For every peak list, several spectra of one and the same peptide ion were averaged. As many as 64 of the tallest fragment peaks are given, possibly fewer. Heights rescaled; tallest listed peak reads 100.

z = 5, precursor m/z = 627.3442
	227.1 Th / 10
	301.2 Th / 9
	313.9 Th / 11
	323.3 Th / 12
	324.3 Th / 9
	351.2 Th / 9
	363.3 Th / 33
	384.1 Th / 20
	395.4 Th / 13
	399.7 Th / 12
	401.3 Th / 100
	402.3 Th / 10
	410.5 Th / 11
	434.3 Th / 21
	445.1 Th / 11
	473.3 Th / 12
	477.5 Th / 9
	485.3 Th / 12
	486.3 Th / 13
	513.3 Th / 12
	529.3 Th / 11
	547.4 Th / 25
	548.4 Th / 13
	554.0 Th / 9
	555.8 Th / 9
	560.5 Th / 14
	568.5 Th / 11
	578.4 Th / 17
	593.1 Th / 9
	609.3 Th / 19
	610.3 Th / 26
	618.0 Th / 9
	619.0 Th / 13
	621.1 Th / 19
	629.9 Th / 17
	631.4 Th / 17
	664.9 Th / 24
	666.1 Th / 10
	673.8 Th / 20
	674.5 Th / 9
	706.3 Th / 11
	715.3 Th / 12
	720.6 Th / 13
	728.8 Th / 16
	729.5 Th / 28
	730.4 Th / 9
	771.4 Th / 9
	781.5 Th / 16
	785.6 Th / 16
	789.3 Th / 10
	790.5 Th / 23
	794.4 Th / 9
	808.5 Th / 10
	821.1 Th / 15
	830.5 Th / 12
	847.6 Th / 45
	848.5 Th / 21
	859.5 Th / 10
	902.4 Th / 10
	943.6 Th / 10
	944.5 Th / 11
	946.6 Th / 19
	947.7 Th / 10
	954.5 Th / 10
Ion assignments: y3 = 363.3, y5 = 547.4, y7 = 790.5, y8 = 847.6, y9 = 946.6, b12(2+) = 664.9, b14(2+) = 785.6, b15(2+) = 821.1, b3-H2O = 301.2, y4 or b4 = 434.3, y8 M+1 = 848.5, y9 M+1 = 947.7
Match: AKL(+6.02)DANL(+6.02)KDFEAQLASTETQVGNELAPL(+6.02)K (strong)
Molecular formula: C118[13C]18H224N36O47 | Calculated mass: 3131.6848 Da | Explained intensity: 26% | Source protein: High-affinity zinc uptake system protein ZnuA (znuA, P39172) | Species: Escherichia coli

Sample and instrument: Taxonomy: Escherichia coli. Precursor fragmentation: HCD. Low-resolution MS/MS; allow 0.5 m/z on fragment masses.